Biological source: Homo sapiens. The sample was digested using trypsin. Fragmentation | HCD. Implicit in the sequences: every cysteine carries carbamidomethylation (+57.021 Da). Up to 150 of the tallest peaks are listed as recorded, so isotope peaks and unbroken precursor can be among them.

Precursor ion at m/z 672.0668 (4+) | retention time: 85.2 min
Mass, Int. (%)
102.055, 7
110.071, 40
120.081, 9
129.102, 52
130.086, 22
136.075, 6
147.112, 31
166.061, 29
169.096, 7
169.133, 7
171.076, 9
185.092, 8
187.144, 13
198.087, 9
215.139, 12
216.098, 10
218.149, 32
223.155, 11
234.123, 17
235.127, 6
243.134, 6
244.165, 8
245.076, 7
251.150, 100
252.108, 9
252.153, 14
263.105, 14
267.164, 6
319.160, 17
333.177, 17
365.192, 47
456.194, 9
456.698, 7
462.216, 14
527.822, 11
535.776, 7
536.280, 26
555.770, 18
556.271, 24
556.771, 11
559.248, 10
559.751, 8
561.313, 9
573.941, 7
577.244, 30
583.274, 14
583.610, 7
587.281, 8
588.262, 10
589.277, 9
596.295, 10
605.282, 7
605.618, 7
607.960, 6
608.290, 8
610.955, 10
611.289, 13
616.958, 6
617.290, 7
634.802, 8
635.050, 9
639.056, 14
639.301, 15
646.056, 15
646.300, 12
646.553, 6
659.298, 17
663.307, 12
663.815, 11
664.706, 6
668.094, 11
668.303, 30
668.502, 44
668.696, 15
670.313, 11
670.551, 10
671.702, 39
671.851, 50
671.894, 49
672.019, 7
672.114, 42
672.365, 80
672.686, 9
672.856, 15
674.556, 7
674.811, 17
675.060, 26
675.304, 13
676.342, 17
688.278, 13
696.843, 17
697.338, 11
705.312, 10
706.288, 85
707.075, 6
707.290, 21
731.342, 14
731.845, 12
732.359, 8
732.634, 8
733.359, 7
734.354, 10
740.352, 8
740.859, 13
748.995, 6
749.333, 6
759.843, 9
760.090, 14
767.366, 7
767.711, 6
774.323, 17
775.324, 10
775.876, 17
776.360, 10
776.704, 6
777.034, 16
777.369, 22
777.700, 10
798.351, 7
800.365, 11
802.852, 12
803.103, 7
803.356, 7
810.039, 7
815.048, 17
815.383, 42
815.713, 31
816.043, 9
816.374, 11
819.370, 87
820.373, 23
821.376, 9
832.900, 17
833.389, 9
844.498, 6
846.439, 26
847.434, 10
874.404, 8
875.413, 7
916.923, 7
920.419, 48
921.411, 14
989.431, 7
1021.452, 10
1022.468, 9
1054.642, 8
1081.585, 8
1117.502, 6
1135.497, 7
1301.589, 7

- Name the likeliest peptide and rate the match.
  * IHNPVDGIKESSDSANTTIEDEDAK | confident

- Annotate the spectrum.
  102.055 (immonium E), 110.071 (immonium H), 129.102 (y1-H2O), 130.086 (y1-NH3), 147.112 (y1), 187.144 (int(TI-CO)), 198.087 (int(NT-H2O)), 215.139 (int(TI)), 216.098 (int(NT)), 218.149 (y2), 223.155 (a2), 243.134 (int(IE)), 245.076 (int(ED)), 251.150 (b2), 252.108 (int(HN)), 252.153 (b2 isotope), 333.177 (y3), 365.192 (b3), 462.216 (y4), 559.248 (y10-H2O++), 559.751 (y10-H2O++ isotope), 561.313 (b5), 577.244 (y5), 589.277 (b17+++), 676.342 (b6), 688.278 (y6-H2O), 696.843 (b13++), 706.288 (y6), 707.290 (y6 isotope), 731.342 (b14-H2O++), 731.845 (b14-H2O++ isotope), 740.352 (b14++), 740.859 (b14++ isotope), 767.366 (b15-NH3++), 775.876 (b15++), 819.370 (y7), 820.373 (y7 isotope), 821.376 (y7 2nd isotope), 832.900 (b16++), 846.439 (b8), 874.404 (b17-H2O++), 920.419 (y8), 1021.452 (y9), 1117.502 (y10-H2O), 1135.497 (y10)

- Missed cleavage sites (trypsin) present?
  missed=1; after K9.

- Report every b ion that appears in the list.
  b2, b3, b5, b6, b8, b13, b14, b15, b16 and b17.

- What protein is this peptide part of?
  Calcium/calmodulin-dependent protein kinase type II subunit beta (CAMK2B, Q13554), residues 384 to 408.

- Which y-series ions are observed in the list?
  y1, y2, y3, y4, y5, y6, y7, y8, y9 and y10.